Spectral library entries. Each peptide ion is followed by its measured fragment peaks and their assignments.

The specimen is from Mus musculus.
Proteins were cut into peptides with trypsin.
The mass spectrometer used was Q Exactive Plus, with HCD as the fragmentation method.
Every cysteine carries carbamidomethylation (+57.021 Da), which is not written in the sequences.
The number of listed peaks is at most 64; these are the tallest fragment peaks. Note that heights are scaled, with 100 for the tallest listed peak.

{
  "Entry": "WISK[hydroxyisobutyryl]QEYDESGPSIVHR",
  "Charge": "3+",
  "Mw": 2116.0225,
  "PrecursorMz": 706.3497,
  "masses": [102.055,110.071,120.081,127.087,130.065,132.081,136.076,152.108,159.092,170.061,170.118,173.475,175.120,185.093,187.087,187.145,200.144,212.102,215.140,227.155,245.078,247.109,255.150,258.109,272.177,274.179,279.099,283.144,284.161,295.153,300.172,302.172,312.179,343.201,354.714,383.225,411.247,430.231,483.271,524.331,536.199,559.274,583.327,611.366,708.419,750.349,765.439,837.375,841.425,852.473,858.438,909.448,939.502,963.500,981.516,1052.580,1096.542,1199.659,1259.609,1388.644,1390.653,1499.707,1516.730,1935.629],
  "heights": [18,10,9,7,15,10,46,15,49,14,58,9,44,11,18,24,18,7,7,9,11,6,36,17,100,9,14,6,10,8,13,31,37,11,28,11,46,20,10,22,7,14,7,40,59,10,62,6,9,54,7,8,13,10,28,8,28,11,18,16,7,6,8,7],
  "ann": ["imm. E","imm. H","","","","","imm. Y","","imm. W","","","","y1","int(PS)","","","","","","","int(DE)","","","int(QE)","a2","int(SK[hydroxyisobutyryl]-CO)","int(YD)","","int(SK[hydroxyisobutyryl]-H2O)","y2-NH3","b2","int(SK[hydroxyisobutyryl])","y2","int(K[hydroxyisobutyryl]Q)","y6 2+","y7 2+","y3","int(SK[hydroxyisobutyryl]Q)","","y4","int(QEYD)","int(SK[hydroxyisobutyryl]QE)","b4-H2O","y5","y6","y13-NH3 2+","y7","","","y8","b6","y15 2+","","y9-H2O","y9","","y10","","y11","y12","","","",""]
}
How sure: 0.90

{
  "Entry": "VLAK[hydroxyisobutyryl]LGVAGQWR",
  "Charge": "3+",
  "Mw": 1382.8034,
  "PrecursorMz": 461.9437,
  "masses": [129.066,129.103,130.065,149.045,152.108,158.093,159.092,167.056,170.118,173.478,175.120,185.165,186.088,187.145,213.160,223.066,225.044,236.127,243.134,249.669,257.125,258.182,268.167,269.150,270.181,284.198,286.177,300.229,301.225,327.147,328.225,341.018,341.218,344.172,359.030,361.200,381.251,385.247,399.262,413.244,429.090,453.310,454.223,454.307,456.276,470.334,472.233,480.320,489.259,498.330,510.330,512.231,527.357,529.254,546.281,555.351,569.364,600.290,617.318,640.445,668.437,716.387,773.408,886.494],
  "heights": [9,15,12,5,12,9,11,6,57,3,23,27,7,24,16,3,3,3,5,4,8,5,5,6,6,5,21,7,6,7,4,7,6,17,63,19,4,9,21,3,10,3,3,4,5,4,8,3,12,11,3,5,4,9,80,8,4,6,100,4,7,9,26,16],
  "ann": ["int(AG)","","","","","y1-NH3","imm. W","","","","y1","a2","int(GQ)","","b2","","","","","b4 2+","int(AGQ)","int(AK[hydroxyisobutyryl]-CO)","","","int(LGV)","b3","int(AK[hydroxyisobutyryl])","int(K[hydroxyisobutyryl]L-CO)","","","int(K[hydroxyisobutyryl]L)","","int(LGVA)","y2-NH3","","y2","","int(K[hydroxyisobutyryl]LG)","int(LAK[hydroxyisobutyryl])","","","","","","","a4","y3-NH3","b4-H2O","y3","b4","","","","y4-NH3","y4","","","y5-NH3","y5","a6","b6","y6","y7","y8"]
}
How sure: 0.90

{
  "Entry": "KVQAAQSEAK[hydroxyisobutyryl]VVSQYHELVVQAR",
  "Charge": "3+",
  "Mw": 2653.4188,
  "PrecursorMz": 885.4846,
  "masses": [101.071,110.071,129.103,152.107,155.118,170.118,173.482,175.119,183.149,187.144,195.114,200.103,201.123,210.160,212.139,216.098,228.134,246.157,271.142,338.221,339.206,374.216,376.155,427.268,473.289,476.275,498.306,502.256,572.356,626.367,665.353,685.439,714.888,764.422,764.922,814.483,842.439,843.429,871.487,880.470,907.009,913.476,930.507,934.490,951.544,956.502,971.521,1015.031,1070.571,1114.603,1115.085,1127.607,1205.635,1226.667,1227.686,1242.658,1264.651,1265.637,1329.694,1331.718,1428.761,1527.830,1528.815,1935.743],
  "heights": [20,28,100,20,15,100,26,21,14,44,19,34,29,12,20,16,19,13,24,16,14,30,14,17,38,47,20,16,42,13,45,58,24,15,15,86,13,15,19,13,14,31,51,14,89,14,15,21,21,68,20,31,17,26,19,33,21,14,98,28,74,34,26,20],
  "ann": ["imm. Q","imm. H","","","","","","y1","","","","int(QA)","","b2-H2O","","int(QS)","int(VQ)","y2","int(QAA)","b3-H2O","b3-NH3","y3","","b4","y4","y8 2+","b5","int(SEAK[hydroxyisobutyryl])","y5","b6","y11 2+","y6","y12 2+","y13 2+","y13 2+ isotope","y7","b8","","y14 2+","","y15 2+","b9","","","y8","","y16 2+","y17 2+","y18-NH3 2+","y9","","b10","y21-NH3 2+","b11","","y10","","","y11","","y12","y13","",""]
}
How sure: 0.90

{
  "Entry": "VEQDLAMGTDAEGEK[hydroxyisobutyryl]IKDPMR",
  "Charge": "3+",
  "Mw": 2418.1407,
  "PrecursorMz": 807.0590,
  "masses": [101.071,102.055,127.086,149.810,149.824,159.076,170.118,175.090,175.119,187.072,187.145,201.124,226.083,227.066,229.119,240.098,244.093,258.109,300.156,339.168,340.150,355.127,357.176,373.137,386.186,401.203,403.214,405.211,411.189,440.216,456.177,468.210,472.206,518.239,580.316,644.837,646.337,680.356,680.856,737.869,738.368,759.424,788.394,816.903,873.418,874.409,882.429,882.919,917.951,918.435,957.493,973.553,974.541,1072.519,1102.585,1103.606,1159.615,1230.591,1288.672,1289.656,1359.706,1360.692,1474.732,1633.796],
  "heights": [9,3,3,6,3,5,8,5,10,3,5,25,3,4,23,8,20,4,11,3,7,13,11,8,4,5,100,4,6,4,3,3,10,13,5,4,14,14,15,11,11,11,7,13,3,3,6,10,6,5,5,11,6,3,3,3,15,4,11,7,8,5,7,4],
  "ann": ["imm. Q","imm. E","","","","int(GT)","","","y1","int(DA)","","a2","","","b2","int(EQ-H2O)","int(QD)","int(EQ)","int(DLA)","b3-H2O","b3-NH3","int(EQD-H2O)","b3","int(EQD)","y3-NH3","int(GEK[hydroxyisobutyryl])","y3","","","","","","b4","y4","y9 2+","y10 2+","y5","y11 2+","y11 2+ isotope","y12 2+","y12 2+ isotope","y6","y13 2+","y14 2+","y15-H2O 2+","","y15 2+","","y16 2+","","","y7","","","y8","","y9","","y10","","y11","","y12",""]
}
How sure: 0.90

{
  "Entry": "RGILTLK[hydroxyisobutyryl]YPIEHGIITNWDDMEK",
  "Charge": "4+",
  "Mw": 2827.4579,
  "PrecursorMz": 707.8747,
  "masses": [104.053,124.087,129.102,130.065,130.087,136.076,147.113,152.108,159.092,170.118,173.474,183.149,187.145,258.144,276.156,281.125,327.215,341.221,350.208,407.196,412.304,417.142,425.780,440.299,463.268,491.266,497.324,513.353,522.226,523.337,541.347,548.286,626.435,636.426,637.249,653.450,654.322,654.433,661.367,671.458,696.339,729.840,760.439,789.955,794.367,823.329,840.573,846.498,868.565,890.426,890.924,899.430,900.917,923.500,937.378,975.530,980.959,1003.633,1031.639,1038.418,1137.473,1138.531,1307.599,1391.660],
  "heights": [4,13,11,4,7,47,12,7,12,71,5,4,17,12,10,4,4,6,11,13,5,4,3,8,4,8,5,5,12,13,24,9,19,4,11,9,5,43,13,100,6,12,11,5,5,10,15,4,33,4,5,48,7,4,5,6,18,7,6,10,7,3,14,5],
  "ann": ["imm. M","","y1-H2O","","y1-NH3","imm. Y","y1","","imm. W","","","","","y2-H2O","y2","","b3","","","y3","a4","int(WDD)","b7-H2O 2+","b4","","","","a5","y4","b5-H2O","b5","","a6","b6-H2O","y5","","","b6","","","","y12 2+","","","y13 2+","y6","a7","","b7","y15-H2O 2+","y15-NH3 2+","y15 2+","","","y7","","y16 2+","a8","b8","y8","","","",""]
}
How sure: 0.90